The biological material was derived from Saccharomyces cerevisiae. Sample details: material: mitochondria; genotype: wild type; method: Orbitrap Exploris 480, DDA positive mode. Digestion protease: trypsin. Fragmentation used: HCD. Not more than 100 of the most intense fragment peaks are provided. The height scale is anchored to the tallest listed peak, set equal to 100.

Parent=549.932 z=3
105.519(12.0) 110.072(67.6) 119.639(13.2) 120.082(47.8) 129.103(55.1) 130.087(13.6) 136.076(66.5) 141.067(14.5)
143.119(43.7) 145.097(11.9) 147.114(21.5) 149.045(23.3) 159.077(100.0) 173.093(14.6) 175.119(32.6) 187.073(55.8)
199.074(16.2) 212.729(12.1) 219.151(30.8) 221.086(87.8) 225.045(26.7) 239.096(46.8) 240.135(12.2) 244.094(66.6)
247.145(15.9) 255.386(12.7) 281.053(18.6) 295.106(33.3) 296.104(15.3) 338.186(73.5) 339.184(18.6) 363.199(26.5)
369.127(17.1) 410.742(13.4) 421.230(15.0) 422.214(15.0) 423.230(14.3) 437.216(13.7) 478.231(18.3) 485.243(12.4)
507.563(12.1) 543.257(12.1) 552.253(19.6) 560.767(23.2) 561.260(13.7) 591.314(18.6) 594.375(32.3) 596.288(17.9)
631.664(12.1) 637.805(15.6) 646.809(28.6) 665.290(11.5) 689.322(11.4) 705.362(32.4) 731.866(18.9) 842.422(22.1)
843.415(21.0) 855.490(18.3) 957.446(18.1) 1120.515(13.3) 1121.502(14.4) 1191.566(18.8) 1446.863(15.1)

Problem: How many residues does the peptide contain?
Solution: Length: 15 residues.

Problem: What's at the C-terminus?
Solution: Arginine, i.e. R.

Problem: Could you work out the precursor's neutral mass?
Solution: The calculation (m/z − 1.00728) × 3 returns 1646.774 Da.

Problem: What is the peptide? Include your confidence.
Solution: {"DAGLTAYNHNIDTSR": 0.99}

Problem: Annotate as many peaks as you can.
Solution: imm. H (110.072) | imm. Y (136.076) | a2 (159.077) | y1 (175.119) | b2 (187.073) | b3 (244.094) | y3 (363.199) | y4 (478.231) | y5 (591.314) | y11-NH3^2 (637.805) | y6 (705.362) | y7 (842.422)

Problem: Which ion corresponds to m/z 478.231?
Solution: At m/z 478.231 the ion is y4, which denotes the last 4 residues (DTSR), charge 1+.

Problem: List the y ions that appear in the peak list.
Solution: y1, y3, y4, y5, y6 and y7.

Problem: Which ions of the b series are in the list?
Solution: b2 and b3.

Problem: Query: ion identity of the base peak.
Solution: Assignment for m/z 159.077: a2, i.e. the first 2 residues (DA), charge 1+, minus CO.